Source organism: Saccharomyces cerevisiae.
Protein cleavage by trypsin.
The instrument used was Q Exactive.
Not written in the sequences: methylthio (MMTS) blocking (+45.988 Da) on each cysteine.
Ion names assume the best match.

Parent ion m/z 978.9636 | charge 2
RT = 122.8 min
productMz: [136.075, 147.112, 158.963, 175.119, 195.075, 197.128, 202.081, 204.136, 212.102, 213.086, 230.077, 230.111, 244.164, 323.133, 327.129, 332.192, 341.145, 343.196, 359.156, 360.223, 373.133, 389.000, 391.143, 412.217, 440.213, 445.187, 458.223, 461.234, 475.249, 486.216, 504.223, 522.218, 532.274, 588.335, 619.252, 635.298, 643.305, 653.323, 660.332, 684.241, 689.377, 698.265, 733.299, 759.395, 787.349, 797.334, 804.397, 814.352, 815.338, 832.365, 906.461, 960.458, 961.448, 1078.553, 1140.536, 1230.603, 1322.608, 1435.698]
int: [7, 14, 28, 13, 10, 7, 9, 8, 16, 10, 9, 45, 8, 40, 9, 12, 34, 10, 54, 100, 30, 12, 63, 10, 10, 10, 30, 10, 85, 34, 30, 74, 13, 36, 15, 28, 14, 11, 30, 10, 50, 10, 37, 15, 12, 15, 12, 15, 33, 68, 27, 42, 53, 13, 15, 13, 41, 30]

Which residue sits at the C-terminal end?
K (lysine).

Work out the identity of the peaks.
147.11 is y1; 204.14 is y2; 332.19 is y3; 461.23 is y4; 532.27 is y5; 660.33 is y6; 759.40 is y7; 906.46 is y8; 1078.55 is y10; 1322.61 is y12; 1435.70 is y13; 359.16 is b3; 522.22 is b4; 635.30 is b5; 643.31 is y6-NH3; 213.09 is b2-H2O; 341.15 is b3-H2O; 733.30 is b6-NH3; 136.08 is imm. Y

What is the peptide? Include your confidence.
(+42.01)-STQYIDETAFVQAEQGK (99%)

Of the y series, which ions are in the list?
y1, y2, y3, y4, y5, y6, y7, y8, y10, y12 and y13.

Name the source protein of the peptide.
Pre-rRNA-processing protein TSR2 (TSR2, Q06672), residues 2 to 18.

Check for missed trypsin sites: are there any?
No missed sites.

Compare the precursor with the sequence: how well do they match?
Theory gives m/z 978.9629; the error is then +0.7 ppm.